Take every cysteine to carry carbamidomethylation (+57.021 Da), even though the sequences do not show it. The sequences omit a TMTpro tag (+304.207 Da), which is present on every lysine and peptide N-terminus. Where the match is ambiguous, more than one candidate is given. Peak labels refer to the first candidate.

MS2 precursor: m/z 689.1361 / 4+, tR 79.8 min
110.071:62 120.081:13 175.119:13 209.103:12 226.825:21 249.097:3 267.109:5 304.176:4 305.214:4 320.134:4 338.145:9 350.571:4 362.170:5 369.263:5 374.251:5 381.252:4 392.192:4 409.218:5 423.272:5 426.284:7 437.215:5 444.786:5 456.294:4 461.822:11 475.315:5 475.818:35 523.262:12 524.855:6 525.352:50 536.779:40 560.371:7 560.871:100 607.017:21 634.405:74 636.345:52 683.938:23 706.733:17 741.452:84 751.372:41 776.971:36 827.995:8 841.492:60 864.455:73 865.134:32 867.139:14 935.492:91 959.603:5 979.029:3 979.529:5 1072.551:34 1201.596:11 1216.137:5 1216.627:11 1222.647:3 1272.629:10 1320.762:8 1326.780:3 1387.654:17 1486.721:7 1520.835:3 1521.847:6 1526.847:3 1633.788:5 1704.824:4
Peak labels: 110.071 Imm-H, 120.081 Imm-F, 175.119 y1, 209.103 internal HA, 249.097 internal EH-H2O, 267.109 internal EH, 305.214 intact tag, 320.134 internal AEH-H2O, 338.145 internal AEH, 362.170 internal FVD, 369.263 b1++, 392.192 y3-NH3, 409.218 y3, 426.284 b3++, 437.215 internal HALD, 475.818 b4++, 523.262 y4, 525.352 b5++, 536.779 y9++, 560.871 b6++, 607.017 b12+++, 634.405 b7++, 636.345 y5, 683.938 b8++, 706.733 b15+++, 741.452 b9++, 751.372 y6, 776.971 b10++, 841.492 b11++, 864.455 y7, 935.492 y8, 1072.551 y9, 1201.596 y10, 1272.629 y11, 1387.654 y12, 1486.721 y13, 1633.788 y14, 1704.824 y15
First choice: KGGVVAFVDAEHALDINYAR (prob. 0.99)
Modified residues: only the fixed ones | Molecular formula: C112[13C]14H199N29[15N]4O35 | Precursor mass error: -0.2 ppm | Intensity explained: 85% | Cleavages seen: 17 of 19 | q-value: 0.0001 | Protein: Protein RecA (recA, P62212) | Residues: 96-115 | Neutral mass: 2752.515 Da | Order not shown by the fragments: Y18-A19

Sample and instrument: The sample was prepared from Bdellovibrio bacteriovorus HD100. Experimental condition: strain: HD100 and K-12 MG1655; material: cell pellet; genotype: wild type; medium: Ca/HEPES buffer. Digestion enzyme: trypsin. Instrument = Orbitrap Fusion Lumos.